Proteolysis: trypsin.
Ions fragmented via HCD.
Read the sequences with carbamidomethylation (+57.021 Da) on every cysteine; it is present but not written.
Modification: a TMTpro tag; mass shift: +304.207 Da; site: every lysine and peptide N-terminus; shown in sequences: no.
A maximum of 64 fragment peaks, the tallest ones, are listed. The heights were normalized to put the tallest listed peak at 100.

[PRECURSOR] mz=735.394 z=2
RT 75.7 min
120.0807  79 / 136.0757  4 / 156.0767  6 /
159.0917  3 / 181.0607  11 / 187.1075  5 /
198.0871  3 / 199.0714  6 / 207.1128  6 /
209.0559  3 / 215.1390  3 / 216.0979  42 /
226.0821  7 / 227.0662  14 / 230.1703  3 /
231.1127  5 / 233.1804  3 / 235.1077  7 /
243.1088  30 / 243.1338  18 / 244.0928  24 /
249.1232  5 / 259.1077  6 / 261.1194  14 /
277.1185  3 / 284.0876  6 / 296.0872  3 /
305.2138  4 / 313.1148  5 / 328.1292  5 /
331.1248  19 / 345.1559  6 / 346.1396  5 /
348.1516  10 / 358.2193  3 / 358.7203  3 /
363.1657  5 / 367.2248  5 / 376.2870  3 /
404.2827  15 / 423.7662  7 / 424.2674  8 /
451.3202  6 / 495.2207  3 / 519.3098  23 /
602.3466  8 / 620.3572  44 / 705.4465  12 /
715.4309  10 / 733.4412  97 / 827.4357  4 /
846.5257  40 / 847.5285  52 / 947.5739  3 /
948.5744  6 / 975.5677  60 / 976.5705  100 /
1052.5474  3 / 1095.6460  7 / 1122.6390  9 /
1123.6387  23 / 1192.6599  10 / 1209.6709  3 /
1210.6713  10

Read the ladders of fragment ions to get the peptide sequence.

The neutral mass calculated from the precursor m/z 735.394 and charge 2+ is 1468.773 Da.

Here is the y series, read from the C-terminus and starting from water plus a proton (19.018):
y2 261.1194: +242.1016 = a gap that could be N + Q
y3 348.1516: +87.0322 = S
y4 495.2207: +147.0691 = F
Going from the last y ion to the whole peptide (MH+): 974.56 = a stretch that the mass alone does not identify

b series, read from the N-terminus, starting from a proton (1.007):
b1 404.2827: +403.2754 = V with the terminal +304.21
b2 519.3098: +115.0271 = D
b3 620.3572: +101.0474 = T
b4 733.4412: +113.0840 = L/I
b5 846.5257: +113.0845 = L/I
b6 975.5677: +129.0420 = E
b7 1122.6390: +147.0713 = F
b8 1209.6709: +87.0319 = S
The whole peptide (MH+ - H2O) lies 242.10 above the last b ion, matching a gap that could be N + Q

What the steps support is VDTLLEFS(242.1016 Da); they leave the rest open. L is written for L/I.

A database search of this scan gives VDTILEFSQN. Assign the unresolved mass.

QN accounts for the 242.1016 gap (calc. 242.102).
The whole peptide comes to 1468.773 Da, against 1468.773 measured.

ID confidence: near certain
Assignments:
- 120.08: imm(F)
- 198.09: SQ-H2O internal
- 207.11: FS-CO internal
- 215.14: TI internal
- 216.10: SQ internal
- 235.11: FS internal
- 243.11: y2-H2O
- 243.13: LE internal
- 244.09: y2-NH3
- 249.12: EF-CO internal
- 259.11: EF-H2O internal
- 261.12: y2
- 277.12: EF internal
- 305.21: intact tag
- 331.12: y3-NH3
- 345.16: FSQ-H2O internal
- 348.15: y3
- 363.17: FSQ internal
- 376.29: a1
- 404.28: b1
- 495.22: y4
- 519.31: b2
- 602.35: b3-H2O
- 620.36: b3
- 705.45: a4
- 715.43: b4-H2O
- 733.44: b4
- 846.53: b5
- 947.57: a6
- 975.57: b6
- 1122.64: b7
- 1209.67: b8